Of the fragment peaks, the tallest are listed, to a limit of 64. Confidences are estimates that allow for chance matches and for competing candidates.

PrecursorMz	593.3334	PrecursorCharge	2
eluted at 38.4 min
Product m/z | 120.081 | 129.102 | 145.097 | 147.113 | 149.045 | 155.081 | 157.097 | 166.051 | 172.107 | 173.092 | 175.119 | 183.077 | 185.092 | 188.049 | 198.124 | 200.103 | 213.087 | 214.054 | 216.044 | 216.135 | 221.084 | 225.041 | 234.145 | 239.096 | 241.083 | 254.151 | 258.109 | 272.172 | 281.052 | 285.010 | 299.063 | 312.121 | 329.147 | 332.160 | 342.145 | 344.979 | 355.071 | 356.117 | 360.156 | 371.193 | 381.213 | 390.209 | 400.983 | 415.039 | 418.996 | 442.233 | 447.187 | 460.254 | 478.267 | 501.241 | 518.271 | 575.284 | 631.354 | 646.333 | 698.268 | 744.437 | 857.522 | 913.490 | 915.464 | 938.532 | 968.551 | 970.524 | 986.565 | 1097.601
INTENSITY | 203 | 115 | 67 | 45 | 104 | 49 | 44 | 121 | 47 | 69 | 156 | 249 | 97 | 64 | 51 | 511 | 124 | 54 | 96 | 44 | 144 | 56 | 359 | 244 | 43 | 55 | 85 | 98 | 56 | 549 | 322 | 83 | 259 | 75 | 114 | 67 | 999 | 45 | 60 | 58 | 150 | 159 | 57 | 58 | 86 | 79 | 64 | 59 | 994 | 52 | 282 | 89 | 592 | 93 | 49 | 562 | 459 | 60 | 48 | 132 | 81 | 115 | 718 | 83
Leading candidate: AQELLLQSQR (confidence 99%)
PTMs: none
Formula: C50H88N16O17
Precursor mass error: +0.8 ppm
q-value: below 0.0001
Source protein: Coiled-coil domain-containing protein 88B (CCDC88B, A6NC98)
Position in protein: 1015-1024
Observed mass: 1184.652 Da
Order taken from the database: A1-Q2, S8-Q9
What each peak is: 172.107 -> a2, 175.119 -> y1, 183.077 -> b2-NH3, 200.103 -> b2, 312.121 -> b3-NH3, 329.147 -> b3, 371.193 -> int QEL, 390.209 -> y3, 442.233 -> b4, 501.241 -> y4-NH3, 518.271 -> y4, 631.354 -> y5, 744.437 -> y6, 857.522 -> y7, 968.551 -> y8-H2O, 986.565 -> y8, 1097.601 -> y9-NH3

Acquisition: Sample: Homo sapiens. Conditions of this sample: strain: OSU-CLL; material: cells; treatment: alkyne-tagged analog 19; time: 2 h; extract: click-chemistry biotin azide streptavidin pull-down, tryptic digest. The digestion used trypsin. Acquired on Orbitrap Fusion Lumos with HCD.